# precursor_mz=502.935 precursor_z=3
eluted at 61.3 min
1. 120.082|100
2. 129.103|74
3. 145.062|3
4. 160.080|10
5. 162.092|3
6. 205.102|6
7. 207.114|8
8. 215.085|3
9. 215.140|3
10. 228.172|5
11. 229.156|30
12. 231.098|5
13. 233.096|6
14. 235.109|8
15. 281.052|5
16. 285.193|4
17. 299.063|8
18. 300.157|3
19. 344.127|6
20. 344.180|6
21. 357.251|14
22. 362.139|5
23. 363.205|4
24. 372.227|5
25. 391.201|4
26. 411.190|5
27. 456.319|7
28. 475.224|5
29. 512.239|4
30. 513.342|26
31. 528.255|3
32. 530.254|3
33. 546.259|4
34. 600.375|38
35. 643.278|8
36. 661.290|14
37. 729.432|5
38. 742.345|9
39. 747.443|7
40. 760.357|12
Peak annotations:
mz,ion
229.156,y2
357.251,y3
456.319,y4
513.342,y5
600.375,y6
747.443,y7
233.096,b2
362.139,b3
475.224,b4
546.259,b5
661.290,b6
760.357,b7
729.432,y7-H2O
215.085,b2-H2O
344.127,b3-H2O
528.255,b5-H2O
643.278,b6-H2O
742.345,b7-H2O
205.102,a2
145.062,internal-SG
207.114,internal-FS-CO
228.172,internal-VK
231.098,internal-TE
235.109,internal-FS
285.193,internal-GVK
300.157,internal-LAD
344.180,internal-TEL
372.227,internal-SGVK
391.201,internal-VFSG
120.082,immonium F
Best match: MTELADVFSGVKPL, probability 99%
Modifications: none; Intensity explained: 75%; Bond coverage: 11 of 13; From protein: WASH complex subunit 5 (WASHC5, Q12768); Species: Homo sapiens; Order not shown by the fragments: M1-T2, P13-L14

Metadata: Sample origin: Homo sapiens. Fragmentation | HCD.